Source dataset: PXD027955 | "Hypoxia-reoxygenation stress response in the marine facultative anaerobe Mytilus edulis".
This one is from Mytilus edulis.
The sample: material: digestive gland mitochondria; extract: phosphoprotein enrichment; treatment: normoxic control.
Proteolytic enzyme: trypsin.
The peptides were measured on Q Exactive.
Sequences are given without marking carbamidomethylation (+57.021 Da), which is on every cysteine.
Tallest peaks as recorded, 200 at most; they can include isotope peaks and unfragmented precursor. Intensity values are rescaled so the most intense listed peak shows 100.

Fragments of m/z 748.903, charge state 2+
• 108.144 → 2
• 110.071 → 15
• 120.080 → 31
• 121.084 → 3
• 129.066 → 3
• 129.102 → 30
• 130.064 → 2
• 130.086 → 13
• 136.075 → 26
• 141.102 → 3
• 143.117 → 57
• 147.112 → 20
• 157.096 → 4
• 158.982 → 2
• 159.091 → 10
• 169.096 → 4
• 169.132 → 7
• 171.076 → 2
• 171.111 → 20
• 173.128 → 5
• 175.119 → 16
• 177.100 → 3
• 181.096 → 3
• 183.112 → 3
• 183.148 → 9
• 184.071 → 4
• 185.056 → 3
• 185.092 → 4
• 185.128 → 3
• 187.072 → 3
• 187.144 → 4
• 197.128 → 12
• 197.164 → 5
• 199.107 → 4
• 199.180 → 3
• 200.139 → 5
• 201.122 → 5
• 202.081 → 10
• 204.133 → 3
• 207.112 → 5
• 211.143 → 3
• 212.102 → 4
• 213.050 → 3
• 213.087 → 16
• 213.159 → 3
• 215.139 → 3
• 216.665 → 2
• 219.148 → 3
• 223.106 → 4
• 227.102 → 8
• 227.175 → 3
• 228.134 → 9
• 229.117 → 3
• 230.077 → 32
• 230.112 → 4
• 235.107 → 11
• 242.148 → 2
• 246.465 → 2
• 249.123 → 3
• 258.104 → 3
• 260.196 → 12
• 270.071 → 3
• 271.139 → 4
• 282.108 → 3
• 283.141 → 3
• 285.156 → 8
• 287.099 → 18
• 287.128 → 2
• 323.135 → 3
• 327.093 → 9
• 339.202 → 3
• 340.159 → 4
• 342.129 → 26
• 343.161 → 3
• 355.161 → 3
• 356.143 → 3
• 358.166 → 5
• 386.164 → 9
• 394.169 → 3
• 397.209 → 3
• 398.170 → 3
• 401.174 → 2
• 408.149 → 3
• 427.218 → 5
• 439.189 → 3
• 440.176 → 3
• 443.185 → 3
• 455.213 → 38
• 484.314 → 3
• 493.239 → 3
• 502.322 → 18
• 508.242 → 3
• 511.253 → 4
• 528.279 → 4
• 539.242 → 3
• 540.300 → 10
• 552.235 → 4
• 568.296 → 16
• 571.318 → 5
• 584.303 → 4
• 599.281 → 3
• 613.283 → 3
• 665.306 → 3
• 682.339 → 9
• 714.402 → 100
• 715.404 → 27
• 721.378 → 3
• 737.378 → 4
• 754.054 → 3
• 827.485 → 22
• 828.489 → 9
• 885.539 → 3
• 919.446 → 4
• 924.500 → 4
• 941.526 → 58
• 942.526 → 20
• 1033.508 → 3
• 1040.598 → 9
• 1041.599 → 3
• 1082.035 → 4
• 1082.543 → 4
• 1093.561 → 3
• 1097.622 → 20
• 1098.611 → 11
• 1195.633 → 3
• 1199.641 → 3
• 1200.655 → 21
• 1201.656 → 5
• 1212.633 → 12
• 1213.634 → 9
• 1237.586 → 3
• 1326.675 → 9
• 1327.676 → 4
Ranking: {"GINDGVNLPDELLK": "very strong"}
Explained intensity: 63% | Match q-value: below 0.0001 | Measured neutral mass: 1495.791 Da
Explained peaks: 714.402 [y6], 941.526 [y8], 143.117 [a2], 455.213 [internal-LPDE], 230.077 [internal-ND], 129.102 [y1-H2O], 715.404 [y6 13C], 342.129 [internal-PDE], 827.485 [y7], 1097.622 [y10], 942.526 [y8 13C], 171.111 [b2], 147.112 [y1], 502.322 [y4], 287.099 [internal-NDG], 213.087 [internal-PD], 568.296 [internal-PDELL], 130.086 [y1-NH3], 260.196 [y2], 1212.633 [y11], 540.300 [y10-H2O++], 202.081 [internal-ND-CO], 1040.598 [y9], 1213.634 [y11 13C], 183.148 [internal-LP-CO], 228.134 [internal-IN], 828.489 [y7 13C], 386.164 [internal-NDGV], 1326.675 [y12], 285.156 [b3], 200.139 [internal-IN-CO], 185.092 [internal-PD-CO], 271.139 [internal-GVN], 157.096 [internal-GV], 1327.676 [y12 13C], 924.500 [y8-NH3], 199.180 [internal-LL-CO], 1195.633 [y11-NH3], 440.176 [b5-NH3], 227.175 [internal-LL], 1237.586 [b12], 539.242 [b6-NH3], 484.314 [y4-H2O], 1041.599 [y9 13C], 211.143 [internal-LP], 439.189 [b5-H2O], 343.161 [internal-IND]